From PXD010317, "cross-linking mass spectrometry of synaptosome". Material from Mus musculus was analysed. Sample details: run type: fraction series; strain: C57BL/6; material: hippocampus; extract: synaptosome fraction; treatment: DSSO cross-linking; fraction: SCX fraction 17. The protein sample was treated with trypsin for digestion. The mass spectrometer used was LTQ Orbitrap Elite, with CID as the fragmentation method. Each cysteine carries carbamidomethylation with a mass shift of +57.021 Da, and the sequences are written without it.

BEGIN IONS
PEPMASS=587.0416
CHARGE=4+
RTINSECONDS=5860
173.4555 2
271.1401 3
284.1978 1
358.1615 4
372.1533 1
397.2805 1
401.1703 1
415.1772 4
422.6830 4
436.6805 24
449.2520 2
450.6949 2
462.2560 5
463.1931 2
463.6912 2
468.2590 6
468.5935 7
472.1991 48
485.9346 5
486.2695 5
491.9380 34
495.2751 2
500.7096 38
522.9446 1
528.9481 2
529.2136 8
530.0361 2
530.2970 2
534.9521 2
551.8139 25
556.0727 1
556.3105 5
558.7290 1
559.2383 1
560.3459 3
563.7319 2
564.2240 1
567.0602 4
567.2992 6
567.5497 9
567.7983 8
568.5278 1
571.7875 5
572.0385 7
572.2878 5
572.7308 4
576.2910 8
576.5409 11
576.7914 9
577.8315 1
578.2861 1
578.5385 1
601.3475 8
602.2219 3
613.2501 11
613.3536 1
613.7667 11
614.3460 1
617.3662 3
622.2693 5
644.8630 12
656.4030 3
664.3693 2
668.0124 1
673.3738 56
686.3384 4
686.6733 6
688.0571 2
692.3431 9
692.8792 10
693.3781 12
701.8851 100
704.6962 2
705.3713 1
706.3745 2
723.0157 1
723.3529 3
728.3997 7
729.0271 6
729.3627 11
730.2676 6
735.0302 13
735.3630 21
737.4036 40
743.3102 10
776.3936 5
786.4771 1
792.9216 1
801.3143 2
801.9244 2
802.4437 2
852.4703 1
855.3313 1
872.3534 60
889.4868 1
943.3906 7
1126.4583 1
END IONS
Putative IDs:
1. [Carbamyl]-VQGHDYEAGGSVIHPLNLHMK 45%
Marked peaks: y_13++ = 701.8851; b_7 = 872.3534; y_12++ = 673.3738; b_8++ = 472.1991; y_14++ = 737.4036; b_9++ = 500.7096; y_14+++ = 491.9380; y_9++ = 551.8139; b_7++ = 436.6805; y_20+++ isotope = 735.3630; y_20+++ = 735.0302; y_13-NH3++ = 693.3781; y_11++ = 644.8630; y_13-H2O++ = 692.8792; b_6 = 743.3102; y_19+++ = 692.3431; y_10++ = 601.3475; y_14-H2O++ = 728.3997; y_13+++ isotope = 468.5935; b_8 = 943.3906; y_13+++ = 468.2590; b_12++ = 622.2693; b_11++ = 572.7308; b_2 = 271.1401; y_12-H2O++ = 664.3693; y_12+++ = 449.2520; internal PLNLHM = 706.3745; y_15++ = 801.9244; y_8++ = 495.2751; y_15+++ = 534.9521; b_8-H2O++ isotope = 463.6912; b_11-H2O++ = 563.7319; b_8-H2O++ = 463.1931; b_7-NH3 = 855.3313; b_11-NH3++ = 564.2240; y_7 = 852.4703; b_11-H2O = 1126.4583; y_15-H2O++ = 792.9216